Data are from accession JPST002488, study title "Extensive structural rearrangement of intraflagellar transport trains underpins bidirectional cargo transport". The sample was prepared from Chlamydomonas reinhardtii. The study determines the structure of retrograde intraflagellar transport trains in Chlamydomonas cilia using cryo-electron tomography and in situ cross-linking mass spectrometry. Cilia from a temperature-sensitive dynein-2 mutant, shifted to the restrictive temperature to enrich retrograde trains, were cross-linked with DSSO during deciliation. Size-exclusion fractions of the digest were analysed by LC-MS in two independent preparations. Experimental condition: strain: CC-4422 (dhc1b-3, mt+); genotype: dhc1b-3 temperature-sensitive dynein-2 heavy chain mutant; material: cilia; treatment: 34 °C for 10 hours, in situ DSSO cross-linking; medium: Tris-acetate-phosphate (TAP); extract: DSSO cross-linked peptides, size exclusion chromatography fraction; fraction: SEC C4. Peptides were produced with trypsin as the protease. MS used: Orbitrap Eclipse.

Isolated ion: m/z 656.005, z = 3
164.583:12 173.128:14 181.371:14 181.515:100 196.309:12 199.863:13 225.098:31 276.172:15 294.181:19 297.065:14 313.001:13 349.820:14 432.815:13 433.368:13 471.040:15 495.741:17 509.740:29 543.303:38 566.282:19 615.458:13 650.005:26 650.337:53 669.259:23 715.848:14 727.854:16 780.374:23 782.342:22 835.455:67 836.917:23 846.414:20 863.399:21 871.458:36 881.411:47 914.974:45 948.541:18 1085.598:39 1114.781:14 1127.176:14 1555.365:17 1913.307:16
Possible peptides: {"HSSEGNGLVHIAIDELFK": "confident, 99%"}
Formula: C87H136N24O28; Theoretical neutral mass: 1964.9956 Da; Intensity explained: 62%; Bonds covered: 10 of 17; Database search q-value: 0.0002; Source protein: Kinesin motor domain-containing protein (CHLRE_16g660900v5, A0A2K3CTI1); Taxon: Chlamydomonas reinhardtii
Identified fragments:
164.583 12 ?
173.128 14 ?
181.371 14 ?
181.515 100 ?
196.309 12 ?
199.863 13 ?
225.098 31 b(2)
276.172 15 y(2)-H2O
294.181 19 y(2)
297.065 14 ?
313.001 13 ?
349.820 14 ?
432.815 13 ?
433.368 13 ?
471.040 15 ?
495.741 17 ?
509.740 29 b(10)²⁺
543.303 38 y(9)²⁺
566.282 19 b(11)²⁺
615.458 13 ?
650.005 26 precursor-H2O³⁺
650.337 53 precursor-H2O³⁺+i
669.259 23 b(7)
715.848 14 b(14)²⁺
727.854 16 ?
780.374 23 b(15)²⁺
782.342 22 b(8)
835.455 67 y(7)
836.917 23 b(16)²⁺
846.414 20 ?
863.399 21 b(9)-H2O
871.458 36 y(16)²⁺
881.411 47 b(9)
914.974 45 y(17)²⁺
948.541 18 y(8)
1085.598 39 y(9)
1114.781 14 ?
1127.176 14 ?
1555.365 17 ?
1913.307 16 ?